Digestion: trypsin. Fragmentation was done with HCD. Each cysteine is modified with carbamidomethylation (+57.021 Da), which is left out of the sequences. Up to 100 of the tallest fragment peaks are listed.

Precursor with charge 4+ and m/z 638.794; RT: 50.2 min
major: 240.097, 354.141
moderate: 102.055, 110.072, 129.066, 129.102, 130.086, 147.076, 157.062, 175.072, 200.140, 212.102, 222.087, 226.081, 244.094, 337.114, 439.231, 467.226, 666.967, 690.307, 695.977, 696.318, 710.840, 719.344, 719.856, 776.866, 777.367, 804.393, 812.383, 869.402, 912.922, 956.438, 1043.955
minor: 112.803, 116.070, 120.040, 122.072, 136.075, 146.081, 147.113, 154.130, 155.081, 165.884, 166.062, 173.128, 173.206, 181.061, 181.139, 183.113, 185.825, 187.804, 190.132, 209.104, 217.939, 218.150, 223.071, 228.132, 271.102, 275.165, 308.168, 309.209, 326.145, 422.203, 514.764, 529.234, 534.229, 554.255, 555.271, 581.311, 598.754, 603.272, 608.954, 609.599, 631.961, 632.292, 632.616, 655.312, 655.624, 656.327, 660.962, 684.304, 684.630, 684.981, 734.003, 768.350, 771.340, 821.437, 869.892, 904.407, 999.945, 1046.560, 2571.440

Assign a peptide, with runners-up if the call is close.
{"(-17.03)-QQNLSSSSNADQRPHDSHSFQAK": "99%"}

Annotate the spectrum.
110.072 -> immonium H, 129.102 -> y1-H2O, 130.086 -> y1-NH3, 147.076 -> SS-CO internal, 147.113 -> y1, 157.062 -> SS-H2O internal, 175.072 -> SS internal, 200.140 -> y2-H2O, 212.102 -> a2, 218.150 -> y2, 222.087 -> b2-H2O, 223.071 -> b2-NH3, 228.132 -> NL internal, 240.097 -> b2, 244.094 -> DQ internal, 326.145 -> a3, 337.114 -> b3-NH3, 354.141 -> b3, 439.231 -> a4, 467.226 -> b4, 554.255 -> b5, 608.954 -> y16 3+, 655.312 -> y11 2+, 666.967 -> y18 3+, 695.977 -> y19 3+, 710.840 -> y12-NH3 2+, 719.344 -> y12 2+, 768.350 -> y13-NH3 2+, 776.866 -> y13 2+, 777.367 -> y13 2+ isotope, 804.393 -> y7, 812.383 -> y14 2+, 869.402 -> y15 2+, 904.407 -> y16-NH3 2+, 912.922 -> y16 2+, 956.438 -> y17 2+, 999.945 -> y18 2+

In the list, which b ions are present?
b2, b3, b4 and b5.

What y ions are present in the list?
y1, y2, y7, y11, y12, y13, y14, y15, y16, y17, y18 and y19.